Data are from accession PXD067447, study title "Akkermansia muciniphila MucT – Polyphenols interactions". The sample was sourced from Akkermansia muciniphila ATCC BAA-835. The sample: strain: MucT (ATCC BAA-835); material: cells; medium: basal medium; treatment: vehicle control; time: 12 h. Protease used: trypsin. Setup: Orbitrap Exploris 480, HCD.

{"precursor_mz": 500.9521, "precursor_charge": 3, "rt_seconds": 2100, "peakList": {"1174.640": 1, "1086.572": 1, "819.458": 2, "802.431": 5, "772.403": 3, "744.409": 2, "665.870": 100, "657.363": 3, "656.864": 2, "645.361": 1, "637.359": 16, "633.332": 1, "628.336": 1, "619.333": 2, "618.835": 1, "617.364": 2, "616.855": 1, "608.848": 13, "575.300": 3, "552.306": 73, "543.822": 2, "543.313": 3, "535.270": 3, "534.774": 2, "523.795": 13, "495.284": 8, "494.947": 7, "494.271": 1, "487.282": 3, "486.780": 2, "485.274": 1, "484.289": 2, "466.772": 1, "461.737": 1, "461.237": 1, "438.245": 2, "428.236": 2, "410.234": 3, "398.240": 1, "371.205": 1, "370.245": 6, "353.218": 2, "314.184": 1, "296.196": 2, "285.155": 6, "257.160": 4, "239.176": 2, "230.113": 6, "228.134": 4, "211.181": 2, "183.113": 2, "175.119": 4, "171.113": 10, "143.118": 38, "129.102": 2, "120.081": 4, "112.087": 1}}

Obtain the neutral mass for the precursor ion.
Mass (neutral) 1499.834 Da, computed as (m/z − 1.00728) × 3.

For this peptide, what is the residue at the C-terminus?
Arginine (R).

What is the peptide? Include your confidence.
GLGGLGGGLGGLFGGRR [confident]

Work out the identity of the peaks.
112.087 [immonium R-NH3], 120.081 [immonium F], 143.118 [a2+], 171.113 [b2+], 175.119 [y1+], 228.134 [b3+], 257.160 [a4+], 285.155 [b4+], 370.245 [a5+], 398.240 [b5+], 410.234 [y8++], 428.236 [y4-NH3+], 466.772 [y9++], 494.271 [b7-H2O+], 494.947 [parent-H2O+++], 495.284 [y10++], 523.795 [y11++], 552.306 [y12++], 575.300 [y5-NH3+], 608.848 [y13++], 637.359 [y14++], 657.363 [y15-NH3++], 665.870 [y15++], 802.431 [y8-NH3+], 819.458 [y8+], 1086.572 [y12-NH3+]

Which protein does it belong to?
Signal recognition particle protein (ffh, B2UPS9), residues 463 to 479.

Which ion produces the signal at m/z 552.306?
The signal at m/z 552.306 is annotated y12++: the last 12 residues (GGGLGGLFGGRR), charge 2+.

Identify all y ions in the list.
y1, y8, y9, y10, y11, y12, y13, y14 and y15.

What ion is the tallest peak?
The peak at m/z 665.870 comes from y15++, that is, the last 15 residues (GGLGGGLGGLFGGRR), charge 2+.